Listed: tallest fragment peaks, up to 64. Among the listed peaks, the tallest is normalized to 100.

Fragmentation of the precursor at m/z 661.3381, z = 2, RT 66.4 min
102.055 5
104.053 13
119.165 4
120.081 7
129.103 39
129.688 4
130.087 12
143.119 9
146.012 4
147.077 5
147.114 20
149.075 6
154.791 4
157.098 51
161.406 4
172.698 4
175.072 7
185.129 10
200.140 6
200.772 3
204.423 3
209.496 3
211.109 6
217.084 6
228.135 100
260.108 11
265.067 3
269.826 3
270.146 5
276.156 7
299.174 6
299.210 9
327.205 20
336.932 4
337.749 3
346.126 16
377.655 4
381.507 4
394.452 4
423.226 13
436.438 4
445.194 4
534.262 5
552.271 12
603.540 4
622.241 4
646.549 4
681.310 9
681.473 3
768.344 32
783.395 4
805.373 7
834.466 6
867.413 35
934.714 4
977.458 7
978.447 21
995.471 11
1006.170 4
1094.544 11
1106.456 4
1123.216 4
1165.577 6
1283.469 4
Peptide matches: {"(carb)-LAVQVSEEFEK": "99%"}
Error: +4.2 ppm
Share of listed intensity explained: 72%
Source protein: Titin (TTN, Q8WZ42)
Organism: Homo sapiens
Order not shown by the fragments: none
Annotated peaks: 228.135 -> b2, 157.098 -> b1, 129.103 -> a1, 867.413 -> y7, 768.344 -> y6, 978.447 -> y8-NH3, 147.114 -> y1, 327.205 -> b3, 346.126 -> internal SEE, 423.226 -> y3, 130.087 -> y1-NH3, 552.271 -> y4, 995.471 -> y8, 1094.544 -> y9, 681.310 -> y5, 299.210 -> a3, 120.081 -> imm(F), 276.156 -> y2, 977.458 -> y8-H2O, 200.140 -> a2, 299.174 -> internal AVQ, 217.084 -> internal SE, 1165.577 -> y10, 534.262 -> y4-H2O, 102.055 -> imm(E), 445.194 -> internal VSEE

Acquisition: Taxon: Homo sapiens. Experimental condition: clinical group: histologically normal; time: adult; material: heart; extract: basic reversed-phase peptide fractionation; method: basic reversed-phase fractionation, LTQ Orbitrap Velos; fraction: 21. MS2 fragmentation method: HCD.